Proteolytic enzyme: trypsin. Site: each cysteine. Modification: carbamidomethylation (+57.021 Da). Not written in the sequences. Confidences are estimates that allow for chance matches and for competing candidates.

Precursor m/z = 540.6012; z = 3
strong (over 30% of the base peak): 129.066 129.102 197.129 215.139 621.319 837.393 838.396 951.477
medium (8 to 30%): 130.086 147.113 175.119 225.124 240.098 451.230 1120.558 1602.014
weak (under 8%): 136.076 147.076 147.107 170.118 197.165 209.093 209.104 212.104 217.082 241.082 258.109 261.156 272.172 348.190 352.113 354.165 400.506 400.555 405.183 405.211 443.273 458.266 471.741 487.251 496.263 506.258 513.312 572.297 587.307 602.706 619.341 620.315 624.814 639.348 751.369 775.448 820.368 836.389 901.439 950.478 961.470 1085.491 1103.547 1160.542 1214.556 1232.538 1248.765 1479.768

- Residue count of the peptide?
  Peptide length = 14 residues.

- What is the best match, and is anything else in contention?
  EIEQETDRITGSNK
Confidence: confident

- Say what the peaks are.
  129.102 [y(1)-18], 215.139 [a(2)], 147.113 [y(1)], 225.124 [b(2)-18], 130.086 [y(1)-17], 1120.558 [y(10)], 506.258 [y(5)], 405.211 [y(4)], 261.156 [y(2)], 1103.547 [y(10)-17], 496.263 [y(9)^2+], 619.341 [y(6)], 348.190 [y(3)], 775.448 [y(7)], 624.814 [y(11)^2+], 354.165 [b(3)-18]

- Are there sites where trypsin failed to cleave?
  Missed after R8; count 1.